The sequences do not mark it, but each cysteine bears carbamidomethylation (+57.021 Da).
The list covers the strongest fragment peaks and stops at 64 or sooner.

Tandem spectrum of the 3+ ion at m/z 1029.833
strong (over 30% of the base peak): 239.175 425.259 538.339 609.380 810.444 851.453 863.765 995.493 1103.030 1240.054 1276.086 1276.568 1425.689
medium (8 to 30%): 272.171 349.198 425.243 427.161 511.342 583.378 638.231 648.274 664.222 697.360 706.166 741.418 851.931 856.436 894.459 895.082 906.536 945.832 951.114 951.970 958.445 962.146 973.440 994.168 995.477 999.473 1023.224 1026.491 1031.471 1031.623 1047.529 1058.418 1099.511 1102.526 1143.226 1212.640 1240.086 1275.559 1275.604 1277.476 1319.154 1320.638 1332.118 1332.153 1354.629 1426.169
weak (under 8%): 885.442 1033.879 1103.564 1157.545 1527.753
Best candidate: (+26)-VLWLADCDVSDSSCSSLAATLLANHSLR [40%]; else something unlisted [60%]
Observed mass: 3086.477 Da
What each peak is: 239.175 b2, 425.259 b3, 538.339 b4, 609.380 b5, 697.360 y6, 810.444 y7, 885.442 y17-H2O++, 894.459 y17++, 951.970 y18++, 995.493 y19++, 999.473 b8, 1102.526 y21++, 1240.054 y23++, 1275.559 y24++, 1332.118 y25++

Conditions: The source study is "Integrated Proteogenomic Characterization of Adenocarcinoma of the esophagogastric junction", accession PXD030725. The sample under study is from Homo sapiens. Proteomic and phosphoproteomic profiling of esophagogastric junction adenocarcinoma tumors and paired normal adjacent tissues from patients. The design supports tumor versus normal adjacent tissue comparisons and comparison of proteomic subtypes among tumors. The sample: material: esophagogastric junction tissue. Digestion enzyme: trypsin. Source instrument: autoflex.